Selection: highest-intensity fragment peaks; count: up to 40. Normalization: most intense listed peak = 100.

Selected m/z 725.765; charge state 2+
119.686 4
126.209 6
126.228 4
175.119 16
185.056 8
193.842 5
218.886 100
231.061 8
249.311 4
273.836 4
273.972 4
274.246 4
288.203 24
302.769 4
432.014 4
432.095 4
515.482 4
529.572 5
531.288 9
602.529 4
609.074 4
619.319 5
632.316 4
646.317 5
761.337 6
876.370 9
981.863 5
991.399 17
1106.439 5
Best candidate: DDNDDDDDQDIR (firm)
Modified residues: none; Elemental formula: C53H79N17O31; Monoisotopic mass: 1449.5128 Da; From protein: Fat-body protein 1 (Fbp1, Q04691); Protein's organism: Drosophila melanogaster; Termini: one end was not made by the enzyme; Order taken from the database: N3-D4, Q9-D10
Peak annotations: 175.119 [y1], 288.203 [y2], 531.288 [y4], 646.317 [y5], 761.337 [y6], 876.370 [y7], 991.399 [y8], 231.061 [b2]

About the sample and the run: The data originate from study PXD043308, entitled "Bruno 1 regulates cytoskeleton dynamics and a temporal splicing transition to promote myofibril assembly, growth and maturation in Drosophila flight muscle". Organism(s): Drosophila melanogaster. Conditions of this sample: material: flight muscle. Proteins were digested with trypsin. Which instrument and fragmentation? Q Exactive HF and HCD.